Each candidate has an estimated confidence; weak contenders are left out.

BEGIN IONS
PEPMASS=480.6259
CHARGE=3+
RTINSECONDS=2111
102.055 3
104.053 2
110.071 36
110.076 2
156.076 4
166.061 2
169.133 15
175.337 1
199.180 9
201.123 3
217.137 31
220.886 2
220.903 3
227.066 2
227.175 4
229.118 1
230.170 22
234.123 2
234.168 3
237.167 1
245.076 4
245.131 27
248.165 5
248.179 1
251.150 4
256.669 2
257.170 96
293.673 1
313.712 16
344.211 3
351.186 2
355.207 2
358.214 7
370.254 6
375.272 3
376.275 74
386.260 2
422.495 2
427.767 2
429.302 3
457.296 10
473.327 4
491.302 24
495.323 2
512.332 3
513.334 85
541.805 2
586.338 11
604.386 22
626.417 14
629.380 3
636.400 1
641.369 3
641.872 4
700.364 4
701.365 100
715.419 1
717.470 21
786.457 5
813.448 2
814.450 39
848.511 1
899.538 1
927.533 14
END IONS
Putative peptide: (tmt)-GGLEDIIHK(tmt)
Estimated probability: 0.99
Next best: -
Calculated monoisotopic mass: 1438.8550 Da | Mass error: +0.6 ppm | Matched intensity: 72% | Cleavages seen: 7 of 8 | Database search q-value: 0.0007 | From protein: (Fe-S)-binding protein (DQK91_09065, A0A6P1ZGE9) | Position in protein: 419-427 | Taxon: Oceanidesulfovibrio marinus | Neutral mass: 1438.856 Da | Cleavage: one end was not made by the enzyme | Residues the ladder does not order: G1-G2
Peak annotations:
102.055  imm. E
110.071  imm. H
199.180  int(II-CO)
201.123  int(DI-CO)
227.066  int(ED-H2O)
227.175  int(II)
229.118  int(DI)
230.170  whole tag
245.076  int(ED)
251.150  int(IH)
257.170  y2^2
313.712  y3^2
344.211  b2
370.254  y4^2
376.275  y1
427.767  y5^2
429.302  a3
457.296  b3
495.323  y2-H2O
513.334  y2
586.338  b4
626.417  y3
701.365  b5
786.457  a6
814.450  b6
899.538  a7
927.533  b7

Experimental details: Species: Oceanidesulfovibrio marinus. Sample details: run type: fraction series; strain: CS1; material: cells. The proteins underwent trypsin digestion. Measured on Q Exactive Plus (HCD).